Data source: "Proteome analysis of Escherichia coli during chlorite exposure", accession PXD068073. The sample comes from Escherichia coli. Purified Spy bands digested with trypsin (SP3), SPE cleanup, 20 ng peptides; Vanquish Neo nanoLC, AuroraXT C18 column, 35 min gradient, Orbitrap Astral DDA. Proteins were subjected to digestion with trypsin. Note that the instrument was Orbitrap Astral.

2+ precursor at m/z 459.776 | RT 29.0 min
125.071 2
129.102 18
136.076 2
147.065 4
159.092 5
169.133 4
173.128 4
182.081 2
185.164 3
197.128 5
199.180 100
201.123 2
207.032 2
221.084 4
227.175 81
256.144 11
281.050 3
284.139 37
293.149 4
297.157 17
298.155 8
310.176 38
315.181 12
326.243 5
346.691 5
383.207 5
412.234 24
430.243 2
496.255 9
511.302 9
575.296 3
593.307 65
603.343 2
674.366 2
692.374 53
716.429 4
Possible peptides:
#1 LIVPWKY | 0.98
PTMs: none; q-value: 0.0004; Protein: Protein-methionine-sulfoxide reductase catalytic subunit MsrP (msrP, Q8XB74); Taxon: Escherichia coli; Measured neutral mass: 917.537 Da; Order not shown by the fragments: none
Peak annotations: 199.180 = a2+, 227.175 = b2+, 593.307 = y4+, 692.374 = y5+, 310.176 = y2+, 284.139 = internal PW, 412.234 = internal PWK, 297.157 = y4++, 315.181 = internal WK, 256.144 = internal PW-CO, 496.255 = y3+, 511.302 = internal VPWK, 197.128 = internal VP, 383.207 = internal VPW, 159.092 = imm W, 326.243 = b3+, 346.691 = y5++, 169.133 = internal VP-CO, 293.149 = y2-NH3+, 575.296 = y4-H2O+, 182.081 = y1+, 136.076 = imm Y